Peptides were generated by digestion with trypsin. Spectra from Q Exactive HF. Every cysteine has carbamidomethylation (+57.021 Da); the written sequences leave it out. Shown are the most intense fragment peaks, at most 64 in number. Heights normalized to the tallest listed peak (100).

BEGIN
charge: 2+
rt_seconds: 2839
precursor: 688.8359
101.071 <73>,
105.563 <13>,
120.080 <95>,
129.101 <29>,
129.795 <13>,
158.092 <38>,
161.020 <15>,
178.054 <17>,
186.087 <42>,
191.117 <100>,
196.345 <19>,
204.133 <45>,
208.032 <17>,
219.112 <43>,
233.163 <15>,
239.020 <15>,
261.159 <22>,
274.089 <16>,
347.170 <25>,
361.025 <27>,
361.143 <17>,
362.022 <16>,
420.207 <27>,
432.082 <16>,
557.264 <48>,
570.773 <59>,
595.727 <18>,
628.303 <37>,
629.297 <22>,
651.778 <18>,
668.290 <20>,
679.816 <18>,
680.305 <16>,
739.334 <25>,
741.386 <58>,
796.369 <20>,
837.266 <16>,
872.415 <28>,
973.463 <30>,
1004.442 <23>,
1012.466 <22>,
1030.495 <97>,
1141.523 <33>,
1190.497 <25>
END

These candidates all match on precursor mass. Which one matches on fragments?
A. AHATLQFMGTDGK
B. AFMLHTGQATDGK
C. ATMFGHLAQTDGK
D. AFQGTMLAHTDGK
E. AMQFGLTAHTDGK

AFQGTMLAHTDGK, candidate D.

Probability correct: 0.99
Peak identities: 204.133 y2; 420.207 y4; 557.264 y5; 628.303 y6; 741.386 y7; 1030.495 y10; 219.112 b2; 347.170 b3; 129.101 y1-H2O; 1141.523 y11-NH3; 570.773 y11-H2O(2+); 191.117 a2; 158.092 internal-QG-CO; 186.087 internal-QG; 101.071 imm. Q; 120.080 imm. F